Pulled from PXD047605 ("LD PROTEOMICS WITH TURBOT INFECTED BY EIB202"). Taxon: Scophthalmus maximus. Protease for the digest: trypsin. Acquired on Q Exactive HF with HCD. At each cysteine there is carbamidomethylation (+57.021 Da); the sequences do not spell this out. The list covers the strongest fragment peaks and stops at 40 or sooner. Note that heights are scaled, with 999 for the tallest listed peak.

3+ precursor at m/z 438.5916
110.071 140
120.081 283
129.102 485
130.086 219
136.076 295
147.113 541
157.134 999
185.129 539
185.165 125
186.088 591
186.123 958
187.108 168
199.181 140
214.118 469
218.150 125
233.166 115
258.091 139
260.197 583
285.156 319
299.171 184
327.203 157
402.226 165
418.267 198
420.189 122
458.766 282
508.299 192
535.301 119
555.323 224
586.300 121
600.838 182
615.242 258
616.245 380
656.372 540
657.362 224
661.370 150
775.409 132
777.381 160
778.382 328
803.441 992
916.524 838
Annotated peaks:
147.113 y1
218.150 y2
418.267 y4
555.323 y5
656.372 y6
803.441 y7
402.226 y7++
916.524 y8
458.766 y8++
508.299 y9++
600.838 y11++
185.129 b2
299.171 b3
129.102 y1-H2O
130.086 y1-NH3
157.134 a2
186.088 internal-AN
186.123 internal-NV-CO
214.118 internal-NV
285.156 internal-ANV
327.203 internal-NVL
110.071 imm H
120.081 imm F
Potential peptides:
1) LANVLFTHSLAK	99%
Mods: none; Molecular formula: C61H100N16O16; Matched intensity: 73%; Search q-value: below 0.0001; Observed mass: 1312.753 Da; Residues whose order the peaks leave open: S9-L10